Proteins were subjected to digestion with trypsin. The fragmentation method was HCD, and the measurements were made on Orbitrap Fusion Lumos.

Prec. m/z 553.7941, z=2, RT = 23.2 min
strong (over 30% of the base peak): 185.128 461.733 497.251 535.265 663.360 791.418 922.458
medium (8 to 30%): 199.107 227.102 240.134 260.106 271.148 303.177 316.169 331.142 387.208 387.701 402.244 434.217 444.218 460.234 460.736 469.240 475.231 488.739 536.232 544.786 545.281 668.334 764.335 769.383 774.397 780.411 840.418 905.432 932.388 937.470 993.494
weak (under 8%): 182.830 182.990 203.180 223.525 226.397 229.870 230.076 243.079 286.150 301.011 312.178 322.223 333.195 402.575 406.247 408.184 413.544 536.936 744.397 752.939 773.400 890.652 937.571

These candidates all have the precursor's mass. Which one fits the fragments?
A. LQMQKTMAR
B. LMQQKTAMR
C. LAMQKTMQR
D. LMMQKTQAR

Final answer: C, LAMQKTMQR. How many b and y ions match? 2 for A, 2 for B, 11 for C and 2 for D.

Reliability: 99%
Assignments: [(663.360, "y5+"), (497.251, "y8++"), (461.733, "y7++"), (791.418, "y6+"), (535.265, "y4+"), (922.458, "y7+"), (185.128, "b2+"), (260.106, "internal-MQ"), (387.701, "y6-NH3++"), (434.217, "y3+"), (488.739, "y8-NH3++"), (387.208, "y6-H2O++"), (545.281, "prec-NH3++"), (316.169, "b3+"), (303.177, "y2+"), (331.142, "internal-AMQ"), (774.397, "y6-NH3+"), (905.432, "y7-NH3+"), (993.494, "y8+"), (544.786, "prec-H2O++"), (773.400, "y6-H2O+"), (286.150, "y2-NH3+")]